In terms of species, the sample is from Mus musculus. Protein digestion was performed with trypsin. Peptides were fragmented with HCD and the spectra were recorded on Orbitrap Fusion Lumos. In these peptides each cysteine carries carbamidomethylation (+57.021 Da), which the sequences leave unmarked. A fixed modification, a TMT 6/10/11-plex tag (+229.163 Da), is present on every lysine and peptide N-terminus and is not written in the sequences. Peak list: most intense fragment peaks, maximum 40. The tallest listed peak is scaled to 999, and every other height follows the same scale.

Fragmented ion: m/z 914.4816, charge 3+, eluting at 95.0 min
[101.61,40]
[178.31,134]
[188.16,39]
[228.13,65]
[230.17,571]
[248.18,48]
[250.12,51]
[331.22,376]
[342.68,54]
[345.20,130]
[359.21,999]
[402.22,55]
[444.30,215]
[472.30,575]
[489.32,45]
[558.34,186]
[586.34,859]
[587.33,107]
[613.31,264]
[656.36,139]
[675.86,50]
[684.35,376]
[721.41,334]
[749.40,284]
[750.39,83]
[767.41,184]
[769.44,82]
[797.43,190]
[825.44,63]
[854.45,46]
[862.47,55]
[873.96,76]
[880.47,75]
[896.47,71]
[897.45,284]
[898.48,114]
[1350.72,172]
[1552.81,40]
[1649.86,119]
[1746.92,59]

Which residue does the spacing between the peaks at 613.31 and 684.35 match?
The observed gap, 71.04, agrees with the residue mass of alanine (A), 71.04.

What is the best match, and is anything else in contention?
DGPNALTPPPTTPEWVKFCR (highly likely, 90%)

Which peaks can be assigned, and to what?
intact tag 230.17, b1 345.20, b2 402.22, b4 613.31, a5 656.36, y8^2 675.86, b5 684.35, a6 769.44, b6 797.43, y11^2 825.44, y12^2 873.96, b7-18 880.47, b7 898.48, y8 1350.72, y10 1552.81, y11 1649.86, y12 1746.92

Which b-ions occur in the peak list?
b1, b2, b4, b5, b6 and b7.

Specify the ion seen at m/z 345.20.
m/z 345.20 corresponds to b1, i.e. the first residue (D), charge 1+.

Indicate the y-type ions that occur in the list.
y8, y10, y11 and y12.

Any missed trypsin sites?
After K17; 1 in total.